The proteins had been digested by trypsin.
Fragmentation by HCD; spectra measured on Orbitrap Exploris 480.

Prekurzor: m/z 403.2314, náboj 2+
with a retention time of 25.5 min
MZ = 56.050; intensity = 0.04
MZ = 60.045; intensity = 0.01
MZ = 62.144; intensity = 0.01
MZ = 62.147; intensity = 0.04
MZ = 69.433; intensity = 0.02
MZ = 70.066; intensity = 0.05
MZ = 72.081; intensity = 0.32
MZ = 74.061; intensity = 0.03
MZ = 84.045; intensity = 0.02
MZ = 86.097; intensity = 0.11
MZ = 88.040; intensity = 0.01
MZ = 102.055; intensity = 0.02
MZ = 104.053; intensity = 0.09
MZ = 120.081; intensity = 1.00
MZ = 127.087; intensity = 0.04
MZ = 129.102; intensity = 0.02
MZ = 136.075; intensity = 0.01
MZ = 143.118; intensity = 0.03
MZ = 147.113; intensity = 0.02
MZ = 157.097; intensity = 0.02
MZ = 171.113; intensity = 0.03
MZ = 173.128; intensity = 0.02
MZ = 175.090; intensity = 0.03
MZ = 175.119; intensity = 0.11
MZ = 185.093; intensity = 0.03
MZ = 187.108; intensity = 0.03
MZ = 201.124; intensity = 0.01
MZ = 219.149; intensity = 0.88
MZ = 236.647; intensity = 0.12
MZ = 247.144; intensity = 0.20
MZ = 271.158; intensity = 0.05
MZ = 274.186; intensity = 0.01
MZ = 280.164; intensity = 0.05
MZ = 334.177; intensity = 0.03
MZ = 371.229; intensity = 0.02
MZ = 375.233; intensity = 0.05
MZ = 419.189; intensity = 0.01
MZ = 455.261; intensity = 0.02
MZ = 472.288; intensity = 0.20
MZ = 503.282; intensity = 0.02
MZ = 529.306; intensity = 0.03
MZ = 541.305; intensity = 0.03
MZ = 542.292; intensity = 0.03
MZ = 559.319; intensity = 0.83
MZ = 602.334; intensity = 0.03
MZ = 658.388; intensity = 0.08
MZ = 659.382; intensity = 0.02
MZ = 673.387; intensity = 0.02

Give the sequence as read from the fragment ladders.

The precursor at m/z 403.2314 with charge 2+ has a neutral mass of 804.448 Da.

Here is the y series, read from the C-terminus and starting from water plus a proton (19.018):
y1 175.119: +156.101 = R
y2 274.186: +99.067 = V
y3 375.233: +101.047 = T
y4 472.288: +97.055 = P
y5 559.319: +87.031 = S
y6 658.388: +99.069 = V
Gap between the last y ion and the whole peptide (MH+): 147.07 = F

Stepping through the b ions from the N-terminus, beginning from a proton (1.007):
b2 247.144: +246.137 = possibly F + V (order not shown)
b3 334.177: +87.033 = S

Matched peptide: FVSPTVR. Calculated mass: 804.449 Da.

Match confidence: near certain
Peak assignments: immonium S 60.05, immonium P 70.07, immonium V 72.08, immonium T 74.06, immonium F 120.08, int(SP-CO) 157.10, int(TV-CO) 173.13, y1 175.12, int(SP) 185.09, int(VS) 187.11, int(TV) 201.12, a2 219.15, y4^2+ 236.65, b2 247.14, y5-H2O^2+ 271.16, y2 274.19, y5^2+ 280.16, b3 334.18, y3 375.23, y4-NH3 455.26, y4 472.29, y5-H2O 541.31, y5-NH3 542.29, y5 559.32, y6 658.39